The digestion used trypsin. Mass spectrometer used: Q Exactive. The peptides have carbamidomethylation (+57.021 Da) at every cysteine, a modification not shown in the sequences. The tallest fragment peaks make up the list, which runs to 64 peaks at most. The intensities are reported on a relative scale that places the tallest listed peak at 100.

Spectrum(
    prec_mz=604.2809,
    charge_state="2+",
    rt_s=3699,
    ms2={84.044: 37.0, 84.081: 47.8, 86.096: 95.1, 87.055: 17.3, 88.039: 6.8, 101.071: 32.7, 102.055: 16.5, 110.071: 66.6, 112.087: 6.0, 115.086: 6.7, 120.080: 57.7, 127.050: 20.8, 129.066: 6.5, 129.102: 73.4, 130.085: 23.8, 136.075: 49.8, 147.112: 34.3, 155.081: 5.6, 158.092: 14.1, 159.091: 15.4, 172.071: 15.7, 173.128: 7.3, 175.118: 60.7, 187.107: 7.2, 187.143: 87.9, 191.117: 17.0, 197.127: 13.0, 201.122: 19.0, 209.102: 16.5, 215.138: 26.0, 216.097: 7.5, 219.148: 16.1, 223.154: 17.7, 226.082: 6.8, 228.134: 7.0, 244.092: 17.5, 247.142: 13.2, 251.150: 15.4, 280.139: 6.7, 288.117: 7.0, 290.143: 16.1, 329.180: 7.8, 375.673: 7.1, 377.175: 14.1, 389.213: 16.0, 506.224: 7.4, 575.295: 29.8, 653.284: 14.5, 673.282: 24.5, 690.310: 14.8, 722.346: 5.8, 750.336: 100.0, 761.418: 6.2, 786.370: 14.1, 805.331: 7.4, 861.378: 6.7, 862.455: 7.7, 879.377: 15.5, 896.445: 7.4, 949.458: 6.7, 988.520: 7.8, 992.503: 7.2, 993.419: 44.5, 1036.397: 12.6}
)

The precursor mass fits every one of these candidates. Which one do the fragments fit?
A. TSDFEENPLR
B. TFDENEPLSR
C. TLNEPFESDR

TLNEPFESDR, listed as C. Matched ions (b and y): 1 for A, 1 for B and 10 for C.

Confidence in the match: 99%
Peak assignments:
175.118: y1+
290.143: y2+
377.175: y3+
653.284: y5+
750.336: y6+
375.673: y6++
879.377: y7+
993.419: y8+
215.138: b2+
329.180: b3+
158.092: y1-NH3+
197.127: b2-H2O+
187.143: a2+
216.097: int. NE-CO
226.082: int. NE-H2O
228.134: int. LN
244.092: int. NE
84.044: Imm-E-H2O
86.096: Imm-L/I
87.055: Imm-N
88.039: Imm-D
102.055: Imm-E
112.087: Imm-R-NH3
120.080: Imm-F